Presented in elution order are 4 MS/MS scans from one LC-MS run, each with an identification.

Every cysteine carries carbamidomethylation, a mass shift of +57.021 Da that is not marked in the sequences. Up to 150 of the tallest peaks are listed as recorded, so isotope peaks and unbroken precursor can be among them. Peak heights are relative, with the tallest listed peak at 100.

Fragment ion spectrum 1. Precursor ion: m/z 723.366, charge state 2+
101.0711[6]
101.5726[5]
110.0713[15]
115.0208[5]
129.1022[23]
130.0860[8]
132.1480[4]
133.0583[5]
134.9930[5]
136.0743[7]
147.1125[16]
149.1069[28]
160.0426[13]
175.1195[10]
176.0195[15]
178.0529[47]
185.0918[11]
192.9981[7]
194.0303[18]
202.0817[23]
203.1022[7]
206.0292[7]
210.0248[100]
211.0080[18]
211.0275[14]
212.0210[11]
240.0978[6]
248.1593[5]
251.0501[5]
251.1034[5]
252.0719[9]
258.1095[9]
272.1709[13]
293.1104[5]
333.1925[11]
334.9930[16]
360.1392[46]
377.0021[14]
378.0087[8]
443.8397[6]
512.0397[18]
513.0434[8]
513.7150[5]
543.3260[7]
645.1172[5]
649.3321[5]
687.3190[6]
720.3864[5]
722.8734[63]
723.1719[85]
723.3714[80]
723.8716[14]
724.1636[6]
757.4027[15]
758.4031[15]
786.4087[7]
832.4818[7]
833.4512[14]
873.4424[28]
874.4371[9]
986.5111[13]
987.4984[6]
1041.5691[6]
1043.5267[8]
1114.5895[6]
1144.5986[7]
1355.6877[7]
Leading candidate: TTEQLSNEGLTPR, probability 0.90
Share of listed intensity explained: 10%
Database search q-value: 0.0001
Measured neutral mass: 1444.717 Da
Peak labels: 175.1195 y1+ +R; 272.1709 y2+ +P; 543.3260 y5+ +GLT; 786.4087 y7+ +NE; 873.4424 y8+ +S; 986.5111 y9+ +L; 1114.5895 y10+ +Q; 203.1022 b2+ +TT; 185.0918 b2-H2O+; 101.0711 imm(Q)

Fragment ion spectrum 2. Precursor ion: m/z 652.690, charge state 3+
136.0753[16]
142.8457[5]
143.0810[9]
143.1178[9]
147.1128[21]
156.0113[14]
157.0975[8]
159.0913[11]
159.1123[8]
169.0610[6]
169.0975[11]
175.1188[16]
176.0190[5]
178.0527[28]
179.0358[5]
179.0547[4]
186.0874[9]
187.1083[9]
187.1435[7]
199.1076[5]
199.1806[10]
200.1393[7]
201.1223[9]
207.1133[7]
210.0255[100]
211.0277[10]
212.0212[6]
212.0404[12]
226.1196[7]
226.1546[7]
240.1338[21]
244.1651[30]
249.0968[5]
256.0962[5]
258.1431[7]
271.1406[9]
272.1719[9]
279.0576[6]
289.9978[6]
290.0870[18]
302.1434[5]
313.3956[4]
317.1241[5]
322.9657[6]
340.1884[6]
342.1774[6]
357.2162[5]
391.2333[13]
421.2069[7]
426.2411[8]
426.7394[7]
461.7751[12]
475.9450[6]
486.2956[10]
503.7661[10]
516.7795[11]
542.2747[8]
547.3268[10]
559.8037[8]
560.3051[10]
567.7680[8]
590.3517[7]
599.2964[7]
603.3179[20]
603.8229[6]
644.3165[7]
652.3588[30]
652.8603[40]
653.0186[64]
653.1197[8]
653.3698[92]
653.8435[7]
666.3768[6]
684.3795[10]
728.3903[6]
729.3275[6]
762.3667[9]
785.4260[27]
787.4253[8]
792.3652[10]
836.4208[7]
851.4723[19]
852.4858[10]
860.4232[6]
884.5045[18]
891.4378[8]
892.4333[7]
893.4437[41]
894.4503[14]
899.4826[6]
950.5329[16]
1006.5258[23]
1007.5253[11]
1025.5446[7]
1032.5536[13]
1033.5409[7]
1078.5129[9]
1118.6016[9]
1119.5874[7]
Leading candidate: AAQAKPVQGVLGMDSEKVK, probability 0.99
Share of listed intensity explained: 16%
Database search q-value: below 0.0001
Measured neutral mass: 1955.048 Da
Peak labels: 147.1128 y1+ +K; 590.3517 y5+; 836.4208 y7+ +MD; 893.4437 y8+ +G; 1006.5258 y9+ +L; 503.7661 y9++; 143.0810 b2+ +AA; 271.1406 b3+ +Q; 342.1774 b4+ +A; 851.4723 b9+; 426.2411 b9++; 486.2956 y4-NH3+; 426.7394 b9++ iso1; 894.4503 y8+ iso1; 1007.5253 y9+ iso1

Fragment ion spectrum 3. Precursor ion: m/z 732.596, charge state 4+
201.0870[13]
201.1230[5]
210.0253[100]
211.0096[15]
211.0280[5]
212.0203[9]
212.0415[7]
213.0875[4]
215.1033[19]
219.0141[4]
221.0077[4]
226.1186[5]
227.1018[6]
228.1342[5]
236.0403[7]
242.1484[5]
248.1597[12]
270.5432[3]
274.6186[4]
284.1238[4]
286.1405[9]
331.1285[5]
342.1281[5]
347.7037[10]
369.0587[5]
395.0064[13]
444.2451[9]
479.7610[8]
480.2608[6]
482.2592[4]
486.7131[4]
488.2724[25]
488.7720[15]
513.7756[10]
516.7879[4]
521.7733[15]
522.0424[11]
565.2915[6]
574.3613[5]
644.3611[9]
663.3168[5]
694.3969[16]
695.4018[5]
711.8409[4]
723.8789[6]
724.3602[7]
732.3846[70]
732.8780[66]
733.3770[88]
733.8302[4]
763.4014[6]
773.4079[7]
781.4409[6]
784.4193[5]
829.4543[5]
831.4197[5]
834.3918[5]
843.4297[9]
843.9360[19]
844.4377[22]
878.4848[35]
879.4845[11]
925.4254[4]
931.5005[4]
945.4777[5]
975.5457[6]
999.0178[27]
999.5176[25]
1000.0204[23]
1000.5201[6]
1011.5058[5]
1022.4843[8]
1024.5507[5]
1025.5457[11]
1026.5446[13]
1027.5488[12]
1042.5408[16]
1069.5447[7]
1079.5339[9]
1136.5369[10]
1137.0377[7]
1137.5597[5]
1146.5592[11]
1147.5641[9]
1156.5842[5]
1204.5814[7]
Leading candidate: VDASGPEDCPEEGRLPDAGPPSPATHLR, probability 0.90
Share of listed intensity explained: 28%
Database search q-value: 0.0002
Measured neutral mass: 2926.355 Da
Peak labels: 694.3969 y6+; 347.7037 y6++; 781.4409 y7+ +S; 878.4848 y8+ +P; 975.5457 y9+ +P; 488.2724 y9++; 516.7879 y10++ +G; 999.0178 y19++; 1136.5369 y21++ +DC; 215.1033 b2+ +VD; 286.1405 b3+ +A; 479.7610 y9-NH3++; 784.4193 y15-NH3++; 226.1186 internal AGP; 284.1238 internal GPE; 331.1285 internal DASG; 342.1281 internal PED; 480.2608 y9-NH3++ iso1; 488.7720 y9++ iso1; 695.4018 y6+ iso1; 879.4845 y8+ iso1; 999.5176 y19++ iso1; 1000.0204 y19++ iso2; 1000.5201 y19++ iso3; 1137.0377 y21++ iso1
Likely also present: AQELEKELQSPTAESLPAEK/3 at m/z 733.38, with 444.2451 y4+; 644.3611 y6+; 773.4079 y7+; 844.4377 y8+; 1042.5408 y10+; 1156.5842 b10+

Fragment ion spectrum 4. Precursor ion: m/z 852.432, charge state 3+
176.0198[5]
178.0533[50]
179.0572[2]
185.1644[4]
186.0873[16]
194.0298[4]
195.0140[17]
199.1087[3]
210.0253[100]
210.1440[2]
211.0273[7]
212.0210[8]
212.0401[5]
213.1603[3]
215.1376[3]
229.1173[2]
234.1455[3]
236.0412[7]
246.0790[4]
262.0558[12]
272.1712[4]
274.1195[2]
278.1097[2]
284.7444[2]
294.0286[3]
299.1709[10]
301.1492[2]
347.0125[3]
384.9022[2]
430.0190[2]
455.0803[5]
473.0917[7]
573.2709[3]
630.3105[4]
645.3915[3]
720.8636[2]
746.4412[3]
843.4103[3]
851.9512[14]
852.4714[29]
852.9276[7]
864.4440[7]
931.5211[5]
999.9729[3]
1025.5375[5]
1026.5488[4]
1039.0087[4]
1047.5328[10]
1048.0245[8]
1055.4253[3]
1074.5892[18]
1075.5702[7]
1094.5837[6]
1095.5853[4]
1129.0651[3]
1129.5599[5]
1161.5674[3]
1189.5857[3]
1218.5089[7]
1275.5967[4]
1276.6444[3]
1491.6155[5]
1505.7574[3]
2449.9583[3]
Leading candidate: GQIYPDGSKSNNTVYNATAGGIISK, probability 0.90
Share of listed intensity explained: 16%
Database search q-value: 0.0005
Measured neutral mass: 2554.274 Da
Peak labels: 234.1455 y2+ +SK; 645.3915 y7+; 746.4412 y8+ +T; 931.5211 y10+ +NA; 1094.5837 y11+ +Y; 1047.5328 y21++; 1129.0651 y22++ +Y; 186.0873 b2+ +GQ; 299.1709 b3+ +I; 1161.5674 b23++; 1505.7574 y15-NH3+; 1039.0087 y21-NH3++; 1095.5853 y11+ iso1; 1129.5599 y22++ iso1

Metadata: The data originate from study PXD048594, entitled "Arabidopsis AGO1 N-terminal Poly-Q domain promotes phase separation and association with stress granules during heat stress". The sample was sourced from Arabidopsis thaliana. GFP-trap magnetic IP from ground seedlings, on-bead trypsin digestion, nanoLC-MS/MS on Q Exactive Plus with EASY-nanoLC 1000; Mascot and Proline spectral counts. Conditions of this sample: material: seedlings, GFP immunoprecipitate. Digest: trypsin. Recorded on Q Exactive Plus.